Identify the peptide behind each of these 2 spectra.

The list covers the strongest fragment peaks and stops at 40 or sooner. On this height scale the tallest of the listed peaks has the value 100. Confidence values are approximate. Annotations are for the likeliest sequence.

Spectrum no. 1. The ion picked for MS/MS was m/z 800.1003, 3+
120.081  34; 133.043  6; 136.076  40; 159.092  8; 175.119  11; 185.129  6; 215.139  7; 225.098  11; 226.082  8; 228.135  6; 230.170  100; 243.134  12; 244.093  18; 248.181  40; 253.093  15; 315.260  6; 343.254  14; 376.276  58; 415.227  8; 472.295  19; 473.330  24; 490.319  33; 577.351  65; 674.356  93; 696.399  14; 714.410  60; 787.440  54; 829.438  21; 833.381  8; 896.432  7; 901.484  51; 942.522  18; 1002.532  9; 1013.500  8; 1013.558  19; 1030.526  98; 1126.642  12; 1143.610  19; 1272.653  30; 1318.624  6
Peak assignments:
- 230.170: tag ion
- 1030.526: b(7)
- 674.356: b(4)
- 577.351: y(3)
- 714.410: y(4)
- 376.276: y(1)
- 787.440: b(5)
- 901.484: b(6)
- 490.319: y(2)
- 1272.653: b(9)
- 829.438: y(5)
- 472.295: b(2)
- 1013.558: y(7)
- 1143.610: b(8)
- 942.522: y(6)
- 244.093: int NE
- 253.093: int DH
- 696.399: y(4)-H2O
- 343.254: b(1)
- 243.134: int EL
- 1126.642: y(8)
- 225.098: int HS
- 1002.532: a(7)
- 415.227: y(5)^2
- 226.082: int NE-H2O
- 1013.500: b(7)-NH3
- 215.139: int EL-CO
- 228.135: int IN
- 315.260: a(1)
- 185.129: int IA
Peptide call: [+229.1629]-LESDINELEIALDHSNK[+229.1629], almost certain
Molecular formula: C98[13C]8H174N24[15N]2O36
Theoretical neutral mass: 2397.2793 Da
Bonds covered: 15 of 16

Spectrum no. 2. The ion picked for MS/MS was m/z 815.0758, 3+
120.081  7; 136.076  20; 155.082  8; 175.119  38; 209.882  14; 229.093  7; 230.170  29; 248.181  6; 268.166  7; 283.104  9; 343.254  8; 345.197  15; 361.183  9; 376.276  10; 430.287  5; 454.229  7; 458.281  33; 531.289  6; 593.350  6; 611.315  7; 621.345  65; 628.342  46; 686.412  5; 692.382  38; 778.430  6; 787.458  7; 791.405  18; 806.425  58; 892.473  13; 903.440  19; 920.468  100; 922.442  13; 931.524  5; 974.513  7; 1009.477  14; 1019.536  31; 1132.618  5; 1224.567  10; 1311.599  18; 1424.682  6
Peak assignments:
- 628.342: y(6)
- 175.119: y(1)
- 458.281: b(2)
- 230.170: tag ion
- 136.076: imm. Y
- 791.405: y(7)
- 345.197: b(1)
- 361.183: y(3)
- 454.229: int PGIAD
- 611.315: y(6)-NH3
- 120.081: imm. F
- 268.166: int PGI
- 531.289: y(5)
- 430.287: a(2)
Peptide call: [+229.1629]-DLFANNVLSGGTSM[+15.9949]YPGIADR, highly likely
Molecular formula: C103[13C]4H168N27[15N]O35S
Theoretical neutral mass: 2442.2052 Da
Bonds covered: 7 of 20

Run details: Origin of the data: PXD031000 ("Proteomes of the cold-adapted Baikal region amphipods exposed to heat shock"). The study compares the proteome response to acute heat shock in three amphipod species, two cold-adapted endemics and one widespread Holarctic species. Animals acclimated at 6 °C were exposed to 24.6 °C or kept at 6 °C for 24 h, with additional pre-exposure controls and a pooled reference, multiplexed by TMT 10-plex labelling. The sample: organism: Gammarus lacustris; material: whole body; mixed conditions: heat shock (24.6 °C, 24 h), control 6 °C before and after exposition, pooled reference. The proteins underwent trypsin digestion. Data were collected on Q Exactive. The software merged each recognised isotope cluster into one peak at charge 1.